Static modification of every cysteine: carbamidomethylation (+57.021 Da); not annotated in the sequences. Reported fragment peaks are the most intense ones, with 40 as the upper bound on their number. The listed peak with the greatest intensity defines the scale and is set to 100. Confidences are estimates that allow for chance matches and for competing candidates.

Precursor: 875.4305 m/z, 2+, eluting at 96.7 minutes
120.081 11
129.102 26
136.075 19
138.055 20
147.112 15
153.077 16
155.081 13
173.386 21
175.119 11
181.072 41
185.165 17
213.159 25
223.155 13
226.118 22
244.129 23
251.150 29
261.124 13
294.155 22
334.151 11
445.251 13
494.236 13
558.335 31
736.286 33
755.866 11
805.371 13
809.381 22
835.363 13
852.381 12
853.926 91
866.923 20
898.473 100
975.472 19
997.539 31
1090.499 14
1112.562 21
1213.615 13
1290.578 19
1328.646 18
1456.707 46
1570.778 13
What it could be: {"[Carbamyl]-HIGADTDVPAGDIGVGGR": "85%", "another sequence or form": "15%"}
Mods: carbamylation on the N-terminus
Theoretical neutral mass: 1748.8442 Da
Error: +1.3 ppm
Explained intensity: 45%
Bonds covered: 10 of 17
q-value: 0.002
Observed mass: 1748.846 Da
Order taken from the database: G3-A4, P9-D12, G14-G17
Peak labels: 175.12 [y1 +R]; 445.25 [y5]; 558.34 [y6 +I]; 898.47 [y10]; 997.54 [y11 +V]; 1112.56 [y12 +D]; 1213.62 [y13 +T]; 1328.65 [y14 +D]; 1456.71 [y16 +GA]; 181.07 [b1 +[Carbamyl]-H]; 294.16 [b2 +I]; 852.38 [b8]; 153.08 [a1]; 866.92 [precursor-NH3^2]; 226.12 [int. PAG]

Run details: The protease here was trypsin. How were the spectra acquired? On Orbitrap Fusion, using HCD.